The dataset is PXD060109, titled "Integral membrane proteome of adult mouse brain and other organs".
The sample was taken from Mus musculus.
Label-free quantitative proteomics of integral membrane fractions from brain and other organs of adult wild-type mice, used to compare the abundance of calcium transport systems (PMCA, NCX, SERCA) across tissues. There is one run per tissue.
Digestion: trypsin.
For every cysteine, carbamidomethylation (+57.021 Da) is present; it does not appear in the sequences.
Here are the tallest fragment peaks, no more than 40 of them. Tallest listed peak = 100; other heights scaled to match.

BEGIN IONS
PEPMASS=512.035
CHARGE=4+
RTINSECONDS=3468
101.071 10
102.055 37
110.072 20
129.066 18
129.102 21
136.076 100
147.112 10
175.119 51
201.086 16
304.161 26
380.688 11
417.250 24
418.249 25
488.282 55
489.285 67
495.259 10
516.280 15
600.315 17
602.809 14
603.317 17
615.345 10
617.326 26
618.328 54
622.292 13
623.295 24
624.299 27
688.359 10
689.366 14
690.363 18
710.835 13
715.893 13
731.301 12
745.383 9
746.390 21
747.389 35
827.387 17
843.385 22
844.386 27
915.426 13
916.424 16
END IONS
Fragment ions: y1 +K (147.112); y8++ (495.259); y11++ +SAG (602.809); y13++ +LL (715.893); b5 (516.280); b6 +V (615.345); y1-H2O (129.102); imm(Q) (101.071); imm(E) (102.055)
Interpretation: SKSNVVLLSAGEKNEQTIK (highly likely, 90%)
Calculated monoisotopic mass: 2044.1164 Da | Species: Mus musculus | Precursor neutral mass: 2044.111 Da
Another precursor seems to contribute: IGGHGAEYGAEALER [z=3] - y1 (175.119); y2 (304.161); y4 (488.282); y5 (617.326); b7 (622.292); y6 (688.359); y7 (745.383)